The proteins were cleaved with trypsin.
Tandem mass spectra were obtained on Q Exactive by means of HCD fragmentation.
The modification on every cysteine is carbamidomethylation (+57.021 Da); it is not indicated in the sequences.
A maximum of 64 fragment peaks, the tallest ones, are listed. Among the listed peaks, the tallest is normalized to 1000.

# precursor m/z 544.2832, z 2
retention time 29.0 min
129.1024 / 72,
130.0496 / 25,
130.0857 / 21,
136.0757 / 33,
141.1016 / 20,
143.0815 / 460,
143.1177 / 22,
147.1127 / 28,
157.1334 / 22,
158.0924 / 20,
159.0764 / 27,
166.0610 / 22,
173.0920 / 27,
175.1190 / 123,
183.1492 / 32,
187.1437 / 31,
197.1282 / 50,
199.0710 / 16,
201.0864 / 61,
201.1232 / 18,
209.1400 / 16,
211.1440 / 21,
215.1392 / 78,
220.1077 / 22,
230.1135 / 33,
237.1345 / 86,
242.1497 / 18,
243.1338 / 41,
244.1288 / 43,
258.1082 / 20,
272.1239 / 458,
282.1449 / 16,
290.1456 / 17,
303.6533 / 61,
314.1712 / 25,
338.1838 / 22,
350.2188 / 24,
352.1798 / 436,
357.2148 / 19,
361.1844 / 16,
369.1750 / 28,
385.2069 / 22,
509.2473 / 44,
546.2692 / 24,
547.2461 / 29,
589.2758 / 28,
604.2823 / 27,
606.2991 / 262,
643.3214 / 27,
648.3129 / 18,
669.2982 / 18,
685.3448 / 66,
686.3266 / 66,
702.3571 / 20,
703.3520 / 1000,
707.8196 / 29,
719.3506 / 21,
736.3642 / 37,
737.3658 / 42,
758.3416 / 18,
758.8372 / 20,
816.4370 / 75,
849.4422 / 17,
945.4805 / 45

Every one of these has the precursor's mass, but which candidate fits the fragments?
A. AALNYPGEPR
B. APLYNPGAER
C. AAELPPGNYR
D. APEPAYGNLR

C

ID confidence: confident, 99%
Fragment annotation: 703.3520: y6, 143.0815: b2, 272.1239: b3, 352.1798: y6(2+), 606.2991: y5, 175.1190: y1, 215.1392: internal-EL-28, 816.4370: y7, 686.3266: y6-17, 201.0864: internal-AE, 303.6533: y5(2+), 945.4805: y8, 509.2473: y4, 244.1288: a3, 243.1338: internal-EL, 136.0757: Y immonium, 183.1492: internal-LP-28, 589.2758: y5-17, 173.0920: internal-AE-28, 314.1712: internal-AEL, 385.2069: b4, 338.1838: y2, 211.1440: internal-LP, 158.0924: y1-17, 357.2148: a4